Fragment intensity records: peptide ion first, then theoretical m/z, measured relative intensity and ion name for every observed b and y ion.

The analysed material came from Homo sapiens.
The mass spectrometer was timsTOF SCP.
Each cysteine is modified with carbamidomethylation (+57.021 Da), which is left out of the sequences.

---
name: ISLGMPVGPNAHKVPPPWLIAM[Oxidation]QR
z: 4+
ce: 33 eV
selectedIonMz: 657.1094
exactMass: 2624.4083
x: [515.78, 521.25, 612.83, 634.33, 747.42, 933.50, 1030.55]
rel: [67, 999, 755, 444, 385, 747, 67]
ion: ["y8 2+", "y4", "y10 2+", "y5", "y6", "y7", "y8"]

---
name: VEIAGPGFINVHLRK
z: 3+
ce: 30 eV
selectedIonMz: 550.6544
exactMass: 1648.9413
x: [229.12, 303.21, 342.20, 413.24, 416.30, 440.28, 513.81, 542.32, 553.36, 590.85, 619.36, 624.34, 652.43, 654.88, 711.42, 766.47, 771.40, 775.94, 879.55, 1083.64, 1180.69]
rel: [316, 282, 849, 493, 299, 241, 380, 452, 238, 510, 999, 269, 306, 996, 343, 370, 211, 306, 166, 217, 116]
ion: ["b2", "y2", "b3", "b4", "y3", "y7 2+", "y8 2+", "y9 2+", "y4", "y10 2+", "y11 2+", "b7", "y5", "y12 2+", "y13 2+", "y6", "b8", "y14 2+", "y7", "y9", "y10"]

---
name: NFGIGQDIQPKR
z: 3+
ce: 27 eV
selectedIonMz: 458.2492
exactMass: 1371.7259
x: [262.12, 319.14, 400.27, 471.26, 489.25, 528.33, 556.31, 641.41, 756.44, 941.52]
rel: [674, 527, 759, 860, 426, 999, 883, 790, 449, 480]
ion: ["b2", "b3", "y3", "y8 2+", "b5", "y4", "y10 2+", "y5", "y6", "y8"]

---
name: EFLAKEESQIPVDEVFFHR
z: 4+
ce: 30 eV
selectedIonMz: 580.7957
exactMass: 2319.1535
x: [312.18, 459.25, 475.23, 573.29, 606.31, 705.38, 737.38, 834.43, 934.45, 949.45, 1048.52, 1062.51, 1145.57]
rel: [781, 291, 696, 999, 829, 757, 618, 151, 260, 478, 291, 121, 357]
ion: ["y2", "y3", "y7 2+", "y9 2+", "y4", "y5", "y12 2+", "y6", "b8", "y7", "y8", "b9", "y9"]

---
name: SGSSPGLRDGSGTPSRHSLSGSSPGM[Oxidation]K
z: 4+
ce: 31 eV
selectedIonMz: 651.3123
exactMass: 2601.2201
x: [268.13, 340.16, 448.22, 535.25, 622.29, 679.31, 722.35, 766.34, 772.88, 801.39, 873.42]
rel: [677, 694, 449, 457, 999, 770, 863, 593, 660, 449, 847]
ion: ["y5 2+", "y7 2+", "y4", "y5", "y6", "y7", "y14 2+", "y8", "y15 2+", "y16 2+", "y18 2+"]

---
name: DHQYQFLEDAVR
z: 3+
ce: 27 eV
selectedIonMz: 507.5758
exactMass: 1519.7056
x: [253.09, 274.19, 336.64, 345.22, 381.15, 410.17, 460.25, 544.22, 589.29, 672.27, 702.38, 703.35, 819.34, 849.45, 932.43]
rel: [443, 458, 348, 455, 318, 443, 746, 752, 999, 410, 500, 226, 387, 303, 312]
ion: ["b2", "y2", "b5 2+", "y3", "b3", "b6 2+", "y4", "b4", "y5", "b5", "y6", "y11 2+", "b6", "y7", "b7"]

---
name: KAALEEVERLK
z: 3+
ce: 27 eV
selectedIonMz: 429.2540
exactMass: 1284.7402
x: [271.18, 273.17, 322.71, 384.26, 416.30, 451.75, 508.29, 513.30, 513.78, 543.81, 545.34, 570.32, 579.33, 642.35, 644.41, 741.41, 773.45, 870.46, 902.49, 1015.58, 1026.56, 1086.62]
rel: [85, 216, 200, 225, 302, 240, 236, 251, 102, 161, 999, 153, 230, 186, 285, 90, 210, 39, 139, 77, 65, 64]
ion: ["b3", "y4 2+", "y5 2+", "b4", "y3", "y7 2+", "y8 2+", "b5", "b9 2+", "y9 2+", "y4", "b10 2+", "y10 2+", "b6", "y5", "b7", "y6", "b8", "y7", "y8", "b9", "y9"]